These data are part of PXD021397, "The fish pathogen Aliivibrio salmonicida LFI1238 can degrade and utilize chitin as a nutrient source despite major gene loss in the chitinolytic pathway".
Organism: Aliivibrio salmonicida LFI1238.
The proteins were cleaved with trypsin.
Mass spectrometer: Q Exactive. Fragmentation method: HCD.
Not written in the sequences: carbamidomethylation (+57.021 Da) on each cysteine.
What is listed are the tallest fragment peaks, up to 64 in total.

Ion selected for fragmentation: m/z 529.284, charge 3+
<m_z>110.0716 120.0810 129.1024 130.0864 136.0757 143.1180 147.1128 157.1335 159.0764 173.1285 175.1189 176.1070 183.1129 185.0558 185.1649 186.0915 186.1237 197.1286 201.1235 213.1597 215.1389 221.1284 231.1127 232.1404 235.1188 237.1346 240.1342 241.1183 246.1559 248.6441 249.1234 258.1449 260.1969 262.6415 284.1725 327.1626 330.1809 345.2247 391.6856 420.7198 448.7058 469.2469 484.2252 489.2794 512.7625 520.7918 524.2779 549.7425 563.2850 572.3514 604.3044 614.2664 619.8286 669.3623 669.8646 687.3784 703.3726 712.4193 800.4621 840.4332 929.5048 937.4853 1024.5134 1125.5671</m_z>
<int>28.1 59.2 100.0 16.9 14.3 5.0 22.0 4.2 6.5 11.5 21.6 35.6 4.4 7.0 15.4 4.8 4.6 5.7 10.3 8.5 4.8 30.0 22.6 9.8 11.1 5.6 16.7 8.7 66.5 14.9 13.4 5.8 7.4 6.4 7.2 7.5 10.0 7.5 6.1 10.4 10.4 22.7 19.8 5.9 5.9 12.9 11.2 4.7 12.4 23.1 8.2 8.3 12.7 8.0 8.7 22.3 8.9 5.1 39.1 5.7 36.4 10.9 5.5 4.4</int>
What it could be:
#1 FTVLTSPHVN[Deamidated]KDAR	near certain
Modified residues: deamidation on N10; Formula: C70H112N20O22; Backbone bonds with an ion: 11 of 13; Protein's organism: Aliivibrio salmonicida
Peak labels:
mz,ion
175.1189,y(1)+
246.1559,y(2)+
489.2794,y(4)+
604.3044,y(5)+
703.3726,y(6)+
840.4332,y(7)+
420.7198,y(7)++
937.4853,y(8)+
469.2469,y(8)++
1024.5134,y(9)+
512.7625,y(9)++
1125.5671,y(10)+
563.2850,y(10)++
619.8286,y(11)++
669.3623,y(12)++
249.1234,b(2)+
231.1127,b(2)-H2O+
330.1809,b(3)-H2O+
221.1284,a(2)+
110.0716,imm(H)
120.0810,imm(F)
669.8646,y(12)++ isotope